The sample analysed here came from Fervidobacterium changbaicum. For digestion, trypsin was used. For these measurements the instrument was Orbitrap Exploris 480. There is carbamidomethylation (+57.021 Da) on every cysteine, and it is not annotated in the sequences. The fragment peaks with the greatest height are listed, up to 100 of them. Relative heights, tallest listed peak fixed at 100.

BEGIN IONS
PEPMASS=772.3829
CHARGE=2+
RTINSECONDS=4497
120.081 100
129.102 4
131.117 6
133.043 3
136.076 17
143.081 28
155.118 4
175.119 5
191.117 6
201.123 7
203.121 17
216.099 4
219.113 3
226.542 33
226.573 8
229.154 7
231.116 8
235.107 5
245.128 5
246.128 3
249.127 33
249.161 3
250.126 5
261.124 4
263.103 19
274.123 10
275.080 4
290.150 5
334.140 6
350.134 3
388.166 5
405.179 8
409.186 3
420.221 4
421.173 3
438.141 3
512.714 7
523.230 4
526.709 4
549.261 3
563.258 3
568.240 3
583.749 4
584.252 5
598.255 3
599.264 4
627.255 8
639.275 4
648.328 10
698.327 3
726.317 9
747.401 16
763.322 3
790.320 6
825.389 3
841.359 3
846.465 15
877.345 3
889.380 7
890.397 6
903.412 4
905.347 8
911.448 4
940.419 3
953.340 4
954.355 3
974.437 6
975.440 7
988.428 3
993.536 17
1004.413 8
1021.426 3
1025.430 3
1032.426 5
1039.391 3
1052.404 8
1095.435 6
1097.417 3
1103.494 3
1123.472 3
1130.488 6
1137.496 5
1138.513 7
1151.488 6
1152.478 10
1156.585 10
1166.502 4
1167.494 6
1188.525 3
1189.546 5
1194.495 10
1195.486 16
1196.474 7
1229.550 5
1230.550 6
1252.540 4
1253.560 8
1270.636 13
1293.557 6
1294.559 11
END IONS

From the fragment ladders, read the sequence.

The precursor ion (m/z 772.3829, charge 2+) has a neutral mass of 1542.751 Da.

The y series is read from the C-terminus and starts from water plus a proton (19.018):
y1 175.119: +156.101 = R
y 420.221: +245.102 = a mass that would fit M + N
y 549.261: +129.040 = E
y 648.328: +99.067 = V
y 747.401: +99.073 = V
y 846.465: +99.064 = V
y 993.536: +147.071 = F
y 1156.585: +163.049 = Y
y 1270.636: +114.051 = N
Remaining mass between the last y ion and MH+: 273.12 = a mass that would fit C(+57.02) + L/I, or S + W

We read the b series from the N-terminus, starting from a proton (1.007):
b2 274.123: +273.116 = a mass that would fit C(+57.02) + L/I, or S + W
b3 388.166: +114.043 = N

These singly charged ions give only part of the sequence: [gap 273.116]NYFVVVE[gap 245.102]R.

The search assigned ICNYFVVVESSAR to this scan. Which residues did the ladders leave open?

IC(cam) accounts for the 273.116 gap (calc. 273.115).
SSA accounts for the 245.102 gap (calc. 245.101).
Peptide mass: 1542.750 Da (calculated).

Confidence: 99%
Matched peaks: 120.081: immonium F, 133.043: immonium C(cam), 136.076: immonium Y, 175.119: y1, 246.128: a2, 274.123: b2, 388.166: b3, 420.221: y4, 438.141: internal CNY, 549.261: y5, 648.328: y6, 747.401: y7, 846.465: y8, 993.536: y9, 1156.585: y10, 1270.636: y11